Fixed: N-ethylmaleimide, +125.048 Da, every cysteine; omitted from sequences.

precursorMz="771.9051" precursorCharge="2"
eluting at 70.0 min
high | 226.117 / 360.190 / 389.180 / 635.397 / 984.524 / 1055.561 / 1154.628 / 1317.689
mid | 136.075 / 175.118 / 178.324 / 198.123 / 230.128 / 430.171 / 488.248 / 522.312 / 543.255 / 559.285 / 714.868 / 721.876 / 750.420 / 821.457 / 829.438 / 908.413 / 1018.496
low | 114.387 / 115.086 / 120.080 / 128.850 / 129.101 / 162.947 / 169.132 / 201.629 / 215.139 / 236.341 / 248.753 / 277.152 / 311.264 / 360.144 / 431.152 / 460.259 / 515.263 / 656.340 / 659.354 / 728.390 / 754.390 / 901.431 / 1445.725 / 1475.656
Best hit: PQYVAYADLPHLR
Confidence in the match: high, 99%
Mods: none
Molecular formula: C72H107N19O19
Calculated monoisotopic mass: 1541.7991 Da
Matched intensity: 64%
Peak labels: 1055.56 (y9), 1317.69 (y11), 226.12 (b2), 389.18 (b3), 984.52 (y8), 1154.63 (y10), 635.40 (y5), 821.46 (y7), 522.31 (y4), 488.25 (b4), 559.29 (b5), 136.08 (immonium Y), 750.42 (y6), 908.41 (b8), 714.87 (y12-NH3^2+), 198.12 (a2), 175.12 (y1), 659.35 (y11^2+)

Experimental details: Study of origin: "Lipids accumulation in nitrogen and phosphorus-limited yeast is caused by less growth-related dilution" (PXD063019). The study's record names Yarrowia lipolytica and Rhodotorula toruloides. Experimental condition: strain: IFO0880; material: cells; method: label-free data-dependent acquisition, Orbitrap Fusion Lumos. Enzymatic digestion was performed using trypsin. Fragmented by HCD.